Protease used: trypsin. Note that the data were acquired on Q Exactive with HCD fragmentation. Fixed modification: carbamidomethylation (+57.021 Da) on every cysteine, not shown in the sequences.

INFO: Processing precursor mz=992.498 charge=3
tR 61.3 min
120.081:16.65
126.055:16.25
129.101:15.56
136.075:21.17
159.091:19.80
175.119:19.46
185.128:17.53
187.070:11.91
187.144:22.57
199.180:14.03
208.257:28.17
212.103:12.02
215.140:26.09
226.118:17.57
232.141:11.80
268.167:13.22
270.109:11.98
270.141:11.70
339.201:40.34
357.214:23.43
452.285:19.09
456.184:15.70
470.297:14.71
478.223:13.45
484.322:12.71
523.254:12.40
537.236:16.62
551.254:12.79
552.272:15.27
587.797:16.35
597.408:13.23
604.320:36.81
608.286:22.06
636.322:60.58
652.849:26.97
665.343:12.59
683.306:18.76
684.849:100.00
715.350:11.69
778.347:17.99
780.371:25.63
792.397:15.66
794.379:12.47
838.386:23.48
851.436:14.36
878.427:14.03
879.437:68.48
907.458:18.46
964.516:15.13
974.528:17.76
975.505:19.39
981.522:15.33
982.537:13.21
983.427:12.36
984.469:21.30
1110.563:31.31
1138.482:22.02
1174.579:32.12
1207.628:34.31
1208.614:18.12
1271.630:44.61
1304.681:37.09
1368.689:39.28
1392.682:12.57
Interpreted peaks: y1 +R (175.119), y5 (537.236), y6 +A (608.286), y8 +AL (792.397), y12 (1174.579), y12++ (587.797), y13 +P (1271.630), y13++ (636.322), y14 +P (1368.689), y14++ (684.849), b2 +LA (185.128), b4 +AT (357.214), b5 +L (470.297), b11 (1208.614), y13-CH4SO++ (604.320), y14-CH4SO++ (652.849), b4-H2O (339.201), b5-H2O (452.285), b9-H2O (907.458), int(LPG) (268.167), int(PGD) (270.109), int(PGDW) (456.184), imm W (159.091)
Likeliest peptide: LAATLPGDWPWVGENPPPGQ[Deamidated]VALASGAM[Oxidation]R
Posterior probability: 85%
Molecular formula: C134H203N35O40S
Calculated monoisotopic mass: 2974.4647 Da
Backbone bonds with an ion: 11 of 28
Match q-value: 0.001
Neutral mass: 2974.472 Da
Order not shown by the fragments: L1-A2, A3-T4, P6-W11, V12-N15, P18-V21, A22-L23, S25-M28